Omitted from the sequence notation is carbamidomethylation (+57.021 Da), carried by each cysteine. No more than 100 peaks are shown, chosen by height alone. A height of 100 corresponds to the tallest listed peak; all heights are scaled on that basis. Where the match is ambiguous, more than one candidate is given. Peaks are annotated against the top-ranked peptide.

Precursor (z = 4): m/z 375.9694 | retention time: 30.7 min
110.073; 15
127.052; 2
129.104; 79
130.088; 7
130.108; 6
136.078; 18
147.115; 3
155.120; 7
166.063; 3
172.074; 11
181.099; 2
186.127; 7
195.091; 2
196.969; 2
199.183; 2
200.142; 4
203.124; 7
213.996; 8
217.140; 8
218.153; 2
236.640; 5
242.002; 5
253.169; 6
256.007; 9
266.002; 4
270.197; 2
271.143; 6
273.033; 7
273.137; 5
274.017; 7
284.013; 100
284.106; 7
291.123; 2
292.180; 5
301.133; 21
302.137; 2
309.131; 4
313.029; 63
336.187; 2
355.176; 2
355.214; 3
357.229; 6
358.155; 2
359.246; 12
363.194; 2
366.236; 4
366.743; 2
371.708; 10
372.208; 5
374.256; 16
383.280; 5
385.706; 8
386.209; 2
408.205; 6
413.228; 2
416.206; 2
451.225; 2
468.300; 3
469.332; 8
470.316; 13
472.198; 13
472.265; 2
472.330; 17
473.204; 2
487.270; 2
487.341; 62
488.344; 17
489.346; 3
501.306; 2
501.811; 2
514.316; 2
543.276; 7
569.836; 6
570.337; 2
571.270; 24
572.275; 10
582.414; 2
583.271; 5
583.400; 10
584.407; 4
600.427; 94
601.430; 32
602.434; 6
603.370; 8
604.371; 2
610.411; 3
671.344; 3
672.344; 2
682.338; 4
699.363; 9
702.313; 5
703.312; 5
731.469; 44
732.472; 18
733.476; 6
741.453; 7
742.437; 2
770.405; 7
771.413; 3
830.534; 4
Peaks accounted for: 600.427 (y5+); 129.104 (y1-H2O+); 487.341 (y4+); 731.469 (y6+); 601.430 (y5+ iso1); 136.078 (imm Y); 732.472 (y6+ iso1); 488.344 (y4+ iso1); 374.256 (y3+); 110.073 (imm H); 470.316 (y4-NH3+); 472.198 (int. YHGN); 583.400 (y5-NH3+); 385.706 (b7++); 469.332 (y4-H2O+); 770.405 (b7+); 130.088 (y1-NH3+); 569.836 (y10++); 733.476 (y6+ iso2); 408.205 (int. HGNV); 602.434 (y5+ iso2); 271.143 (int. GNV); 357.229 (y3-NH3+); 130.108 (y1-H2O+ iso1); 383.280 (int. LLR); 200.142 (b2+); 584.407 (y5-NH3+ iso1); 830.534 (y7+); 366.236 (y6++); 147.115 (y1+); 489.346 (y4+ iso2); 771.413 (b7+ iso1); 386.209 (b7++ iso1); 358.155 (int. YHG); 501.811 (y9++ iso1); 451.225 (b8++); 218.153 (y2+); 473.204 (int. YHGN iso1); 501.306 (y9++); 570.337 (y10++ iso1)
Peptide call: AKYHGNVMLLRAK [near certain, 99%]
Mods: none; Precursor mass error: +6.0 ppm; Backbone bonds with an ion: 10 of 12; Neutral mass: 1499.848 Da

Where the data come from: This sample is of Homo sapiens origin. The enzyme used for digestion was trypsin. These are HCD spectra.